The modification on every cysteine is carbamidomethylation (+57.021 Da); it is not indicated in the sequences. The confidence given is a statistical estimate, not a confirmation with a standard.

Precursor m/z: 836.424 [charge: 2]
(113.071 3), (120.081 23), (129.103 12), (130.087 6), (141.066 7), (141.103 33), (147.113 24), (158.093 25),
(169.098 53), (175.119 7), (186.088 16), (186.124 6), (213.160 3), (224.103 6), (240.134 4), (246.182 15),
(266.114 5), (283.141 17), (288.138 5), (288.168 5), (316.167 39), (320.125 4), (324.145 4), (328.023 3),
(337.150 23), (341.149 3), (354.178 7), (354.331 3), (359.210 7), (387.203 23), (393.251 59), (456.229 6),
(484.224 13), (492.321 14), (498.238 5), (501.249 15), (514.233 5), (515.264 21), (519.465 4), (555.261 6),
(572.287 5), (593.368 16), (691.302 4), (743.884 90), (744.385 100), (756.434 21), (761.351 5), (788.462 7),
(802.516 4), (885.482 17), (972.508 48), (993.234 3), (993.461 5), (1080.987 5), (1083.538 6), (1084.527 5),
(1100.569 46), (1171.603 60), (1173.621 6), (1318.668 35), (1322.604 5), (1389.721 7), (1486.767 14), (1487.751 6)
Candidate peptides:
* NAPAFAQSEYTVFVK - very high
Modifications: none
Formula: C78H114N18O23
Calculated monoisotopic mass: 1670.8304 Da
Share of listed intensity explained: 87%
Backbone bonds with an ion: 13 of 14
Order not shown by the fragments: N1-A2
Interpreted peaks: {"744.385": "y13++ iso1", "743.884": "y13++", "1171.603": "y10", "393.251": "y3", "169.098": "int AP", "972.508": "y8", "1100.569": "y9", "316.167": "int PAF", "1318.668": "y11", "141.103": "int AP-CO", "158.093": "a2", "147.113": "y1", "337.150": "b4-NH3", "120.081": "imm(F)", "387.203": "int APAF", "515.264": "int PAFAQ", "756.434": "y6", "885.482": "y7", "283.141": "b3", "593.368": "y5", "186.088": "b2", "501.249": "b5", "246.182": "y2", "492.321": "y4", "1486.767": "y13", "484.224": "b5-NH3", "129.103": "y1-H2O", "1389.721": "y12", "354.178": "b4", "1083.538": "y9-NH3", "555.261": "b6-NH3", "130.087": "y1-NH3", "266.114": "b3-NH3", "572.287": "b6", "240.134": "int APA"}

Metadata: The sample originates from Homo sapiens. Peptides were fragmented with HCD.